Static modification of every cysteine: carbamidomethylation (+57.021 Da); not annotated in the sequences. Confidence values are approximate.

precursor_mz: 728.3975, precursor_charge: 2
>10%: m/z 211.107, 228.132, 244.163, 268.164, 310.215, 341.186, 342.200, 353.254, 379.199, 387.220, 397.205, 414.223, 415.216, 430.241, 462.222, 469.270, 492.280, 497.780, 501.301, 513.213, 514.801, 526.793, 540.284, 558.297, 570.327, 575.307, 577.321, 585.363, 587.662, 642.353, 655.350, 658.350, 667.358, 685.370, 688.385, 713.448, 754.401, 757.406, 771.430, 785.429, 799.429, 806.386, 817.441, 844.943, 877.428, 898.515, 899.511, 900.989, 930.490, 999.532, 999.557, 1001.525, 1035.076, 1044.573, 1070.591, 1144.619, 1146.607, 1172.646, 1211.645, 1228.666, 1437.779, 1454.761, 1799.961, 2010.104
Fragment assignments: y2 +PK 244.163; y3 +W 430.241; y8 999.557; y9 +A 1070.591; y11 +GT 1228.666; b2 +NL 228.132; b6 558.297; b8 +LN 785.429; b9 +I 898.515; y9-H2O(2+) 526.793; y10-H2O(2+) 577.321; y11-NH3 1211.645; b2-NH3 211.107; b6-H2O 540.284; internal TATL 387.220
Candidate: NLGTATLNIQWPK (very strong)
Mods: none | Calculated mass: 1454.7882 Da | Mass error: -5.3 ppm | Explained intensity: 27% | Bond coverage: 8 of 12 | Observed mass: 1454.780 Da
Probably co-isolated: EAITINQLLADEK (2+), giving b4 415.216; y6 688.385; y8 930.490; y10 1144.619

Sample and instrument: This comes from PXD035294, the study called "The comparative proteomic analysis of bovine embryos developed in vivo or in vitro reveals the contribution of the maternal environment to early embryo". The sample was obtained from Bos taurus. Proteolytic enzyme: trypsin. Measurements were performed with timsTOF as the instrument.